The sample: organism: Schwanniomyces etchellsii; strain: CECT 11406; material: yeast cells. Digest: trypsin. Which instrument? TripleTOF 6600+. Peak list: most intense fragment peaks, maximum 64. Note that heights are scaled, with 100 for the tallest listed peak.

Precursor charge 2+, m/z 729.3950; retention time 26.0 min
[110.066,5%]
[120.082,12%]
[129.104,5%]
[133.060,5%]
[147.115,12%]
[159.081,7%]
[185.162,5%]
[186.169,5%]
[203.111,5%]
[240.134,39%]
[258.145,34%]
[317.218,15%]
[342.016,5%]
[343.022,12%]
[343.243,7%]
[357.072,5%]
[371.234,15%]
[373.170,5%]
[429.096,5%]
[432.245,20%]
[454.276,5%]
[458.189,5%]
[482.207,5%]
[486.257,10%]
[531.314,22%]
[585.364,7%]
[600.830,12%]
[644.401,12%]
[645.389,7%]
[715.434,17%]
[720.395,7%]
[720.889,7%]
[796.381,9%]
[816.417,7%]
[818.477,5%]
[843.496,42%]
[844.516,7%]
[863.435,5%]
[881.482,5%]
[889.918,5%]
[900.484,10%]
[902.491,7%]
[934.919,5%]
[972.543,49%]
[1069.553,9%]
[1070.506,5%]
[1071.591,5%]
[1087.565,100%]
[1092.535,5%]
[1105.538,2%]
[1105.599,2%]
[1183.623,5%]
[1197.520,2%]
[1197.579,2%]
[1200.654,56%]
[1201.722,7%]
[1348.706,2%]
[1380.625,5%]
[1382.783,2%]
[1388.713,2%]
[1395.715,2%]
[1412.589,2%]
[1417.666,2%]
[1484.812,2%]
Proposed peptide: GTVIDEQALVDGLK (almost certain)
Elemental formula: C63H108N16O23 | Error: -1.3 ppm | Bond coverage: 10 of 13 | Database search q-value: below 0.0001 | Residues whose order the peaks leave open: G1-V3, G12-L13
Fragment annotation: 147.115 is y(1), 317.218 is y(3), 432.245 is y(4), 531.314 is y(5), 644.401 is y(6), 715.434 is y(7), 843.496 is y(8), 972.543 is y(9), 1087.565 is y(10), 1200.654 is y(11), 600.830 is y(11)^2, 258.145 is b(3), 371.234 is b(4), 486.257 is b(5), 129.104 is y(1)-18, 1069.553 is y(10)-18, 1183.623 is y(11)-17, 240.134 is b(3)-18, 796.381 is b(8)-18, 720.395 is precursor-18^2, 720.889 is precursor-17^2